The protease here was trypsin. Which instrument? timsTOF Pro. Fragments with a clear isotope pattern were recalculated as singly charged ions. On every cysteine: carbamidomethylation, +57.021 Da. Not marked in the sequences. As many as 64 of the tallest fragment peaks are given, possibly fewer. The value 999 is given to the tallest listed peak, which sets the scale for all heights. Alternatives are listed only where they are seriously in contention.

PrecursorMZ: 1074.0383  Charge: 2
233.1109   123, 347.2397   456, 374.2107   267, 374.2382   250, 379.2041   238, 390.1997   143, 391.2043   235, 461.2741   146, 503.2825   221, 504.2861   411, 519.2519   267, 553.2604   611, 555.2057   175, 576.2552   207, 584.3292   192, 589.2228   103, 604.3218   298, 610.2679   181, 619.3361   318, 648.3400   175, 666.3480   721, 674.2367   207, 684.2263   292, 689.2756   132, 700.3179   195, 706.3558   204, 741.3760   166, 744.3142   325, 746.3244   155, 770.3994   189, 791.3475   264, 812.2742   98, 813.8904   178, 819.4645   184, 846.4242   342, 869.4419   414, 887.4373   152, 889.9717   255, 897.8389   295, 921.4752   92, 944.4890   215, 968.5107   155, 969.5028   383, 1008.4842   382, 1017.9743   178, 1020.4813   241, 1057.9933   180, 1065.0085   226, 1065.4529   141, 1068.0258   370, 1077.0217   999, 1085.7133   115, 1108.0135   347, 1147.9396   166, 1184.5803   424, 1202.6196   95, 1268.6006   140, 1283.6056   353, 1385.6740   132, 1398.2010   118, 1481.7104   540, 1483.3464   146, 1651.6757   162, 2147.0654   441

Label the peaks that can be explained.
374.2382 is b3, 390.1997 is internal FIE, 461.2741 is y5, 503.2825 is b4, 553.2604 is internal FIEY, 619.3361 is y7, 648.3400 is b5-18, 666.3480 is b5, 706.3558 is y8, 741.3760 is y16^2, 813.8904 is y17-18^2, 846.4242 is b7-18, 869.4419 is y9, 921.4752 is b8, 968.5107 is y10, 1008.4842 is b9, 1065.0085 is parent-18^2, 1283.6056 is y14, 1481.7104 is y16, 2147.0654 is parent

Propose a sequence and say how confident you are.
LFIEYPTGSGNVYSSASGVAK
Confidence: 99%

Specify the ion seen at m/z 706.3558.
You are looking at y8 at m/z 706.3558, which corresponds to the last 8 residues (SSASGVAK), charge 1+.

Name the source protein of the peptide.
Probable E3 ubiquitin-protein ligase IRF2BPL (Irf2bpl, Q8K3X4), residues 398 to 418.

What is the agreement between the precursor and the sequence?
The theoretical value, m/z 1074.0364, yields a relative error of +1.8 ppm.

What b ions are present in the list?
b3, b4, b5, b8 and b9.